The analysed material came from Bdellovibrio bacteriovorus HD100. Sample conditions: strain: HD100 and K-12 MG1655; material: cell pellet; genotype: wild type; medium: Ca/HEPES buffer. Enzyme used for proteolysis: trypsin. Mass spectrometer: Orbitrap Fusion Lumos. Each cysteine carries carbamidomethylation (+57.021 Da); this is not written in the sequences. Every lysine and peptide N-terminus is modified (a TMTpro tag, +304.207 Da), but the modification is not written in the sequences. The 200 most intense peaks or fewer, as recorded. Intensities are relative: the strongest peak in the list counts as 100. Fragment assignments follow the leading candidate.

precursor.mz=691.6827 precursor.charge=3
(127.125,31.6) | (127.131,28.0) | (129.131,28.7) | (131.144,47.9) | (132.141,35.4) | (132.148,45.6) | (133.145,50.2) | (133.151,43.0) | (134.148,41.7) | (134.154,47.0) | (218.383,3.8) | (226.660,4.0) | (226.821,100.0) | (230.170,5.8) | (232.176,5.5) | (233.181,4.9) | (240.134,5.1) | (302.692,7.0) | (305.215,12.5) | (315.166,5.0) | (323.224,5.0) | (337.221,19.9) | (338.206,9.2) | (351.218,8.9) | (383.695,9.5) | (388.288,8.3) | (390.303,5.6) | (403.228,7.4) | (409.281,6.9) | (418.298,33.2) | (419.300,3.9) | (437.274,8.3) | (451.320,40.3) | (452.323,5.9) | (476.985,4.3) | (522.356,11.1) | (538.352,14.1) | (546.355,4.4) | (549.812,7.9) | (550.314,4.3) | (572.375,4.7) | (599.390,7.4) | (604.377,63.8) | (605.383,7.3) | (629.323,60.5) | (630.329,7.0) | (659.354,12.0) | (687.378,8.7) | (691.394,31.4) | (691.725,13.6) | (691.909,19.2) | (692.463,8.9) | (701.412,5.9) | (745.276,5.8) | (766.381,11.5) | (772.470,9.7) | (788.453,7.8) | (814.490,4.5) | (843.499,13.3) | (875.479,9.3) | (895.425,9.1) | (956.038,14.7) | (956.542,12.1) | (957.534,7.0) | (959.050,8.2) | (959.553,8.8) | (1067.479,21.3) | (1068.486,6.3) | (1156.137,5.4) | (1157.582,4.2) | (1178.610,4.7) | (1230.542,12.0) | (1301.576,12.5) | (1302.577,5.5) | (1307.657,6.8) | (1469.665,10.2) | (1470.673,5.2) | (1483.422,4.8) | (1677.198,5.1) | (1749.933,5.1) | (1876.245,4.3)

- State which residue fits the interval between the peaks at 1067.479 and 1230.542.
  Taking the difference yields 163.063, in agreement with tyrosine (Y), residue mass 163.063.

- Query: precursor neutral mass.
  Multiplying (m/z − 1.00728) by 3 gives a neutral mass of 2072.026 Da.

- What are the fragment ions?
  y3 +LDR = 403.228, y5 +PE = 629.323, y5 2+ = 315.166, y6 +H = 766.381, y6 2+ = 383.695, y7 +E = 895.425, y9 +GD = 1067.479, y10 +Y = 1230.542, y11 +A = 1301.576, y13 +PA = 1469.665, b1 +L = 418.298, b2 +W = 604.377, b4 +PA = 772.470, b5 +A = 843.499, b8 +YGD = 1178.610, b9 +E = 1307.657, a1 = 390.303, int. PAA = 240.134, cleaved tag = 305.215, reporter = 127.125, reporter = 127.131, reporter = 129.131, reporter = 131.144, reporter = 132.141, reporter = 132.148, reporter = 133.145, reporter = 133.151, reporter = 134.148, reporter = 134.154, b1 13C = 419.300, b2 13C = 605.383, y5 13C = 630.329, y9 13C = 1068.486, y11 13C = 1302.577, y13 13C = 1470.673

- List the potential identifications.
  LWPAAYGDEHPELDR (0.99)

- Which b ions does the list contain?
  b1, b2, b4, b5, b8 and b9.

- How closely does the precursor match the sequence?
  Taking 691.6835 as the calculated m/z, the error equals -1.2 ppm.

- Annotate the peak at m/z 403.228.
  m/z 403.228 is y3: the last 3 residues (LDR), charge 1+.

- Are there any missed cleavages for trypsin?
  No site was missed.